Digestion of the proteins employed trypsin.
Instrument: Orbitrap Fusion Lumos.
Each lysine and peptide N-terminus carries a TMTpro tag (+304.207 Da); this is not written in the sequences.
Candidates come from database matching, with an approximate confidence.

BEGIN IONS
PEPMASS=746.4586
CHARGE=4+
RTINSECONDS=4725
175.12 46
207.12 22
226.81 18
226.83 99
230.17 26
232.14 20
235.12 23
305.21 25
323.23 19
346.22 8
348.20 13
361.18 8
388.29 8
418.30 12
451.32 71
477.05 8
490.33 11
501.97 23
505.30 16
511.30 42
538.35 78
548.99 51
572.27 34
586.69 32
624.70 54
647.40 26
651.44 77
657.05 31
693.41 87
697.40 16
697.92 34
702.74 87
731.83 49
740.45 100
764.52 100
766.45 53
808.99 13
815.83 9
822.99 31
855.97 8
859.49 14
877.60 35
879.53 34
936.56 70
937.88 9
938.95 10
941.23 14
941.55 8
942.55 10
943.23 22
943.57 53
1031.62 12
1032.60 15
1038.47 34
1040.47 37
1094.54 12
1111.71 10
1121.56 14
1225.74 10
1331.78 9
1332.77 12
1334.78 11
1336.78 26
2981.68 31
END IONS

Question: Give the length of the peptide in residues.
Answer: Its length is 17 residues.

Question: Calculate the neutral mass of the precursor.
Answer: Neutral mass: 2981.805 Da; formula: (m/z − 1.00728) × 4.

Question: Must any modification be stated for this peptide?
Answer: No, there is none to report.

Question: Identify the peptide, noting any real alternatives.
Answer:
  LEKWQTHLINPHIILSK: 99%

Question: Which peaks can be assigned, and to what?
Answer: 451.32 = y(1); 538.35 = y(2); 651.44 = y(3); 764.52 = y(4); 877.60 = y(5); 1111.71 = y(7); 418.30 = b(1); 490.33 = b(3)++; 647.40 = b(5)++; 697.92 = b(6)++; 766.45 = b(7)++; 511.30 = b(7)+++; 822.99 = b(8)++; 548.99 = b(8)+++; 879.53 = b(9)++; 586.69 = b(9)+++; 936.56 = b(10)++; 624.70 = b(10)+++; 657.05 = b(11)+++; 702.74 = b(12)+++; 815.83 = b(15)+++; 207.12 = PH-CO internal; 235.12 = PH internal; 348.20 = PHI internal; 305.21 = tag ion

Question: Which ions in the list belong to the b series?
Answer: b1, b3, b5, b6, b7, b8, b9, b10, b11, b12 and b15.

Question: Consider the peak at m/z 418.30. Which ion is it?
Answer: The signal at m/z 418.30 is annotated b(1): the first residue (L), charge 1+.